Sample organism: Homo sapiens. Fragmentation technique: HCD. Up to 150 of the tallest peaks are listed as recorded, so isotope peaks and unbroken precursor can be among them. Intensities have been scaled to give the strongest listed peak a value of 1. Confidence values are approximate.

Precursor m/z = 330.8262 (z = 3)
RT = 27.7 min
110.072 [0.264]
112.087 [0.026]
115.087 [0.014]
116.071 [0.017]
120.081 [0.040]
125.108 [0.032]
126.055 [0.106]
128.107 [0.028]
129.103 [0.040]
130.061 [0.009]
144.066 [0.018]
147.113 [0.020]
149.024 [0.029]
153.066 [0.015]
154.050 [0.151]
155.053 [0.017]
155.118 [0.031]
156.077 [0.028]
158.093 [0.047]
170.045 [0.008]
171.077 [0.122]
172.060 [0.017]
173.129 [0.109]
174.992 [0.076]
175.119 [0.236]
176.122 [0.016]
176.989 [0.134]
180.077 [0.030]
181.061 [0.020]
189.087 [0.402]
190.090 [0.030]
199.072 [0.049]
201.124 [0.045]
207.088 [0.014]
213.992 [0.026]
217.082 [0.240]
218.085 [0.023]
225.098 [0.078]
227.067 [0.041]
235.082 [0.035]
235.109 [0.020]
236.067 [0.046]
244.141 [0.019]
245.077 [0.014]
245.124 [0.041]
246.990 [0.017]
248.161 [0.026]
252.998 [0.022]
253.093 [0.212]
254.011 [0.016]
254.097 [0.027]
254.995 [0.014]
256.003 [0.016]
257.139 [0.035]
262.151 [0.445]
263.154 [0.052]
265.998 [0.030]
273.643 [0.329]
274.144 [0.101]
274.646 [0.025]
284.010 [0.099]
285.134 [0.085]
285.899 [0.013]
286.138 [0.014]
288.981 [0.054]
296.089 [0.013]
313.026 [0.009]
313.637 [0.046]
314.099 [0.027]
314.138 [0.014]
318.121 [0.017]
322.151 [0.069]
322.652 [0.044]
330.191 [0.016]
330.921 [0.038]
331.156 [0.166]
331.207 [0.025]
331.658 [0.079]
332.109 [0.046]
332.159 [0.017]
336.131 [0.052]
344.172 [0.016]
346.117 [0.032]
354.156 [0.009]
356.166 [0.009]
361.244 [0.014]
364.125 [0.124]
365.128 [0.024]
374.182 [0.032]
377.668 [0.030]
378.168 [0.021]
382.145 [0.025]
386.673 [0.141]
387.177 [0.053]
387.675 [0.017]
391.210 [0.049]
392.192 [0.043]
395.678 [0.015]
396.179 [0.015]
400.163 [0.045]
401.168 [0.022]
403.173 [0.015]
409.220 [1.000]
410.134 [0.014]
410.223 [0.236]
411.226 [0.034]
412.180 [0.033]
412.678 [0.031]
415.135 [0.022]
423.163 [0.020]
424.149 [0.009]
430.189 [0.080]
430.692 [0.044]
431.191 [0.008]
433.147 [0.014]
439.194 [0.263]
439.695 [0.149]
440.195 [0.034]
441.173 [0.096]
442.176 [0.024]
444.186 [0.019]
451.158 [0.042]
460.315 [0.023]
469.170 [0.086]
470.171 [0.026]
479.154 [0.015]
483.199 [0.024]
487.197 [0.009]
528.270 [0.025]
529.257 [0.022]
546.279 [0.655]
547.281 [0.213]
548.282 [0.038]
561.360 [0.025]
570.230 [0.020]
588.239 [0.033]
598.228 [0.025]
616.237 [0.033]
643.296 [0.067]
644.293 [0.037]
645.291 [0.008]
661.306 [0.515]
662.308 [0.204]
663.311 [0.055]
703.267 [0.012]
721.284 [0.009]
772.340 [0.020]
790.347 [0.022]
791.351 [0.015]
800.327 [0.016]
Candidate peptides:
#1 LSEDHFSR 0.99
Modifications: none; Elemental formula: C42H63N13O15; Calculated mass: 989.4567 Da; Bonds covered: 7 of 7; Source protein: Differentially expressed in FDCP 8 homolog (DEF8, Q6ZN54); Protein's organism: Homo sapiens; Measured neutral mass: 989.457 Da
Peak labels:
H immonium 110.072
R-NH3 immonium 112.087
F immonium 120.081
y1-NH3 158.093
a2 173.129
y1 175.119
y1 isotope 176.122
SE-CO internal 189.087
SE-CO internal isotope 190.090
SE-H2O internal 199.072
b2 201.124
SE internal 217.082
SE internal isotope 218.085
DH-CO internal 225.098
ED-H2O internal 227.067
FS internal 235.109
y2-H2O 244.141
ED internal 245.077
y2-NH3 245.124
DH internal 253.093
DH internal isotope 254.097
HF-CO internal 257.139
y2 262.151
y2 isotope 263.154
y4^2+ 273.643
y4^2+ isotope 274.144
y4^2+ 2nd isotope 274.646
HF internal 285.134
HF internal isotope 286.138
SED-H2O internal 314.099
y5-H2O^2+ 322.151
y5-H2O^2+ isotope 322.652
SED internal 332.109
y6-H2O^2+ 386.673
y6-H2O^2+ isotope 387.177
y6-H2O^2+ 2nd isotope 387.675
y3-H2O 391.210
y3-NH3 392.192
y6^2+ 395.678
y6^2+ isotope 396.179
DHF internal 400.163
DHF internal isotope 401.168
y3 409.220
y3 isotope 410.223
y3 2nd isotope 411.226
y7-H2O^2+ 430.189
y7-H2O^2+ isotope 430.692
y7-H2O^2+ 2nd isotope 431.191
y7^2+ 439.194
y7^2+ isotope 439.695
y7^2+ 2nd isotope 440.195
SEDH internal 469.170
SEDH internal isotope 470.171
DHFS internal 487.197
y4-H2O 528.270
y4-NH3 529.257
y4 546.279
y4 isotope 547.281
y4 2nd isotope 548.282
y5-H2O 643.296
y5 661.306
y5 isotope 662.308
y5 2nd isotope 663.311
y6-H2O 772.340
y6 790.347
y6 isotope 791.351